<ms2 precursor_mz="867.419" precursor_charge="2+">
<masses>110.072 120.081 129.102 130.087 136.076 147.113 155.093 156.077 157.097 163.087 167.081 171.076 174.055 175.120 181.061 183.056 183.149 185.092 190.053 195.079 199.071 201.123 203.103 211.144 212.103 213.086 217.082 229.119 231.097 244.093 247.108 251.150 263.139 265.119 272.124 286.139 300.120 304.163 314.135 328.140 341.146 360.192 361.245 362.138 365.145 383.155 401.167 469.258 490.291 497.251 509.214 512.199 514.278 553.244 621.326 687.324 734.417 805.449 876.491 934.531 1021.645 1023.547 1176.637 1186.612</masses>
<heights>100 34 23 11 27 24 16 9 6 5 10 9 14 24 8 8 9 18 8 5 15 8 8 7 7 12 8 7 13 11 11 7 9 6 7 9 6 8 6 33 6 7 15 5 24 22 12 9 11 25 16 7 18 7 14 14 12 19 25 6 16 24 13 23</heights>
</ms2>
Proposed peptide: ESTTEYFAALMETLK
Confidence in the match: 99%
Matched intensity: 34%
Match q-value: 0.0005
Protein match: RRP12-like protein (LOC118274901, A0A9R0EWI9)
Location: 163-177
Observed mass: 1732.823 Da
Stretches of unproven order: E1-S2, T3-E5, T13-L14
Peak assignments: 120.081 is imm(F) | 136.076 is imm(Y) | 876.491 is y8 | 147.113 is y1 | 1023.547 is y9 | 1186.612 is y10 | 129.102 is y1-H2O | 805.449 is y7 | 199.071 is b2-H2O | 361.245 is y3 | 621.326 is y5 | 401.167 is b4-H2O | 734.417 is y6 | 130.087 is y1-NH3 | 490.291 is y4 | 217.082 is b2 | 300.120 is b3-H2O | 362.138 is MET internal

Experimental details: The study's record names Spodoptera frugiperda and Trichoplusia ni. For digestion, trypsin was used. Peaks come from MaxQuant's processed lists, in which most multiply charged fragments are given as 1+.